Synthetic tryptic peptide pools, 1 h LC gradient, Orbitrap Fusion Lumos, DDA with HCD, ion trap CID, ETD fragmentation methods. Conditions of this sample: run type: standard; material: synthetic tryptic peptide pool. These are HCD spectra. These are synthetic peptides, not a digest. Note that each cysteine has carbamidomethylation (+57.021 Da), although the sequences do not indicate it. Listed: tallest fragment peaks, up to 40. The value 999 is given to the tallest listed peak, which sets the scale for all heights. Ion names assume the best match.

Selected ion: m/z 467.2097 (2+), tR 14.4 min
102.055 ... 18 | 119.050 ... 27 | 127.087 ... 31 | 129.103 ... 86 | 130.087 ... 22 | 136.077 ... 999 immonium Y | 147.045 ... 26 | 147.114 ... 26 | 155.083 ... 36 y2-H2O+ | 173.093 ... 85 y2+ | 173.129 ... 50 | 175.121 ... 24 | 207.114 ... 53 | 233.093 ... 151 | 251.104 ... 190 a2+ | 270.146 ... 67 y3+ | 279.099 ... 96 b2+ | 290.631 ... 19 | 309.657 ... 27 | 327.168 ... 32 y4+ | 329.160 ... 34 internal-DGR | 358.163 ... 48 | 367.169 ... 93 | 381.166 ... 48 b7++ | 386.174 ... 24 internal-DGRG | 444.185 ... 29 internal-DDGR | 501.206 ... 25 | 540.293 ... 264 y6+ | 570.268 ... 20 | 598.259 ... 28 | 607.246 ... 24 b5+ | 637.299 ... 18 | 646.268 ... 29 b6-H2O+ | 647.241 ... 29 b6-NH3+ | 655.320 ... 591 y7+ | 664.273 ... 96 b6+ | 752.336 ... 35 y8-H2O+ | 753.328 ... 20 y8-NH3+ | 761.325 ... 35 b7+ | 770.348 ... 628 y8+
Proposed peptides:
1) YDDGRGPPG, probability 99%
Elemental formula: C39H56N12O15
Calculated monoisotopic mass: 932.3988 Da
Mass error: +6.5 ppm
Explained intensity: 81%
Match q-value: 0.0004
Cleavage: one end was not made by the enzyme
Order not shown by the fragments: G4-R5, P8-G9